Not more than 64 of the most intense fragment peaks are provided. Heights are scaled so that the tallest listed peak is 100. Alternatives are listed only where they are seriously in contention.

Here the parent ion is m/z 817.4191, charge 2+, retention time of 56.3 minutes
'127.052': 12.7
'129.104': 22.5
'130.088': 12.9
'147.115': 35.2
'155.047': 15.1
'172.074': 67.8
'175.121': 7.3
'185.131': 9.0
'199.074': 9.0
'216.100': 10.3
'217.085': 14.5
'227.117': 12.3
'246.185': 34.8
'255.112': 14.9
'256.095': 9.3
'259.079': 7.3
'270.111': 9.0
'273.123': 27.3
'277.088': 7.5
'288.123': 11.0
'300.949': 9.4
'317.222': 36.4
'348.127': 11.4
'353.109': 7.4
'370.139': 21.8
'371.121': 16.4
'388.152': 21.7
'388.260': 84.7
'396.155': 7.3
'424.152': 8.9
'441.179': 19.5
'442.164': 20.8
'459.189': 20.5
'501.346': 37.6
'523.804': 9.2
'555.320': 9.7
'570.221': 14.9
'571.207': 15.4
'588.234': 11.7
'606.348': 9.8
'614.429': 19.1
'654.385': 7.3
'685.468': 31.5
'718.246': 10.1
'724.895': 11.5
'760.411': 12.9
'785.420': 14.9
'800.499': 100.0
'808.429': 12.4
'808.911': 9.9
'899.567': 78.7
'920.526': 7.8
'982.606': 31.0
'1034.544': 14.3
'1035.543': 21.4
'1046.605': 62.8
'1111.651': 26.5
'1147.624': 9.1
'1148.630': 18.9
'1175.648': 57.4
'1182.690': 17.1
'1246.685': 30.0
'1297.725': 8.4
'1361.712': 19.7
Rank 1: GNTDAEM(+15.99)VDALIAAVK
ID confidence: very strong
Mods: oxidation on M7; Theoretical neutral mass: 1632.8029 Da; Matched intensity: 85%; Protein: Aldehyde-alcohol dehydrogenase (adhE, A0AB35G039); Species: Leuconostoc gelidum; Observed mass: 1632.824 Da
Peak labels: [(147.115, "y1"), (246.185, "y2"), (317.222, "y3"), (388.260, "y4"), (501.346, "y5"), (614.429, "y6"), (685.468, "y7"), (800.499, "y8"), (899.567, "y9"), (1046.605, "y10"), (523.804, "y10²⁺"), (1175.648, "y11"), (1246.685, "y12"), (1361.712, "y13"), (172.074, "b2"), (273.123, "b3"), (388.152, "b4"), (459.189, "b5"), (588.234, "b6"), (129.104, "y1-H2O"), (130.088, "y1-NH3"), (982.606, "y10-CH4SO"), (1111.651, "y11-CH4SO"), (1182.690, "y12-CH4SO"), (155.047, "b2-NH3"), (255.112, "b3-H2O"), (256.095, "b3-NH3"), (370.139, "b4-H2O"), (371.121, "b4-NH3"), (441.179, "b5-H2O"), (442.164, "b5-NH3"), (570.221, "b6-H2O"), (571.207, "b6-NH3"), (718.246, "b7-NH3"), (785.420, "precursor-CH4SO²⁺"), (808.911, "precursor-NH3²⁺"), (185.131, "int. AL"), (199.074, "int. TD-H2O"), (216.100, "int. NT"), (217.085, "int. TD"), (259.079, "int. EM(+15.99)-H2O"), (270.111, "int. TDA-H2O"), (277.088, "int. EM(+15.99)"), (288.123, "int. TDA"), (348.127, "int. AEM(+15.99)")]

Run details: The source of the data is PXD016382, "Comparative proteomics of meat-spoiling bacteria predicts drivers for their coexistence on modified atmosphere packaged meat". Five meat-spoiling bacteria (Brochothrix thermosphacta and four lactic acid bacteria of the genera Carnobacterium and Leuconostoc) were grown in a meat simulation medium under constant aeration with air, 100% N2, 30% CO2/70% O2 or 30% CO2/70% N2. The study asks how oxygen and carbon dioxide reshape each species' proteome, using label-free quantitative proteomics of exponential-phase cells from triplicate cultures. The peptides result from digestion with trypsin. Fragment spectra were generated by HCD and measured on Q Exactive HF-X.